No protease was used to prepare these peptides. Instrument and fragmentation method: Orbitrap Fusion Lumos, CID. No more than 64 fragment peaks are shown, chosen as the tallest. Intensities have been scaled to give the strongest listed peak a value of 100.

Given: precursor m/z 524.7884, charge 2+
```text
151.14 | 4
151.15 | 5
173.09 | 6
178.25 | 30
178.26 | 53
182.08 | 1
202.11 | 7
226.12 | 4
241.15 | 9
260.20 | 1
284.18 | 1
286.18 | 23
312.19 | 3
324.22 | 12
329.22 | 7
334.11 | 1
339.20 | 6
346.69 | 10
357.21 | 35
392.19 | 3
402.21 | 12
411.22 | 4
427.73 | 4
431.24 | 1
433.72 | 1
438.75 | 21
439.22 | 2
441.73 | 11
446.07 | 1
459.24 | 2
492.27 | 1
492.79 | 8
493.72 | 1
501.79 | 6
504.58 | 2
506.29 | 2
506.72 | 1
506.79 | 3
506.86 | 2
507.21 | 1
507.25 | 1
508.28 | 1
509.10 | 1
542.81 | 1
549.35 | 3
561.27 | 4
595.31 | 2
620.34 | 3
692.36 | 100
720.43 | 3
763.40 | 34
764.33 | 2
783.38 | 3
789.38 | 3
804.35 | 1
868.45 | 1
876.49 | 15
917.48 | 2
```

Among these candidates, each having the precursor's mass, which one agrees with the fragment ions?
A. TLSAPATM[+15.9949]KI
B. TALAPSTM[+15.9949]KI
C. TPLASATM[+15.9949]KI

(B)
b and y ions that find a matching peak: 5 for A, 14 for B and 6 for C.

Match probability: 99%
Annotation: 173.09 -> b2; 260.20 -> y2; 286.18 -> b3; 329.22 -> a4; 339.20 -> b4-H2O; 346.69 -> y6(2+); 357.21 -> b4; 438.75 -> y8(2+); 459.24 -> b9(2+); 492.79 -> precursor-CH4SO(2+); 508.28 -> y4; 561.27 -> int(PSTM[+15.9949]K); 595.31 -> y5; 692.36 -> y6; 763.40 -> y7; 789.38 -> b8; 876.49 -> y8; 917.48 -> b9